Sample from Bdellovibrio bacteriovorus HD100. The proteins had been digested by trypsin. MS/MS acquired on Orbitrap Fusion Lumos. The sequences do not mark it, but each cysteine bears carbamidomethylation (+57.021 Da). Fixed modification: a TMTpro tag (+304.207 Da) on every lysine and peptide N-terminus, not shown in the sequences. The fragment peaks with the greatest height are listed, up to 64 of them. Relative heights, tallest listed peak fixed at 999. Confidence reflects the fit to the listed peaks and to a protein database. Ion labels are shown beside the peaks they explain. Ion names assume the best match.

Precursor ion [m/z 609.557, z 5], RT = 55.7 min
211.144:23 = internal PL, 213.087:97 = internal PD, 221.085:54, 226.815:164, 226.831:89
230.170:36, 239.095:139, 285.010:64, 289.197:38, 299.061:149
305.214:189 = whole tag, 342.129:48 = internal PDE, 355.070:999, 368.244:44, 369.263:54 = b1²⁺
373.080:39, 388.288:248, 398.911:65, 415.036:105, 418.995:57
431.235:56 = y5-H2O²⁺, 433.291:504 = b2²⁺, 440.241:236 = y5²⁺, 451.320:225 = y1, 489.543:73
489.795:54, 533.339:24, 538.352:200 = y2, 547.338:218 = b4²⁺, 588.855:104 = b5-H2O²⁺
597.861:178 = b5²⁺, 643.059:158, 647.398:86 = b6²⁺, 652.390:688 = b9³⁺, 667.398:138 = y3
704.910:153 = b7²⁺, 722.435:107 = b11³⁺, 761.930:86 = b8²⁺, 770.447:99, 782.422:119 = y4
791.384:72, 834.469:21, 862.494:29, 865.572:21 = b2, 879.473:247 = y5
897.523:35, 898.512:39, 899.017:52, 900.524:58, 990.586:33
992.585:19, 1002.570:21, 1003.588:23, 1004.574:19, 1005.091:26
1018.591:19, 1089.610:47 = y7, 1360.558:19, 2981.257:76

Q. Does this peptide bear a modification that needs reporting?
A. No, nothing to report.

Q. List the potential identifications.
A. KQPMTVDNKPLPDESK
Assignment confidence: almost certain, 99%

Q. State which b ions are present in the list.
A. b1, b2, b4, b5, b6, b7, b8, b9 and b11.

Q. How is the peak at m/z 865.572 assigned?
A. For m/z 865.572, the assignment is b2: the first 2 residues (KQ), charge 1+.

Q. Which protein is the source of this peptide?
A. Lipoprotein (Bd3070, Q6MIS8), residues 481 to 496.

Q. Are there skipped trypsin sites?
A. 1, namely after K1.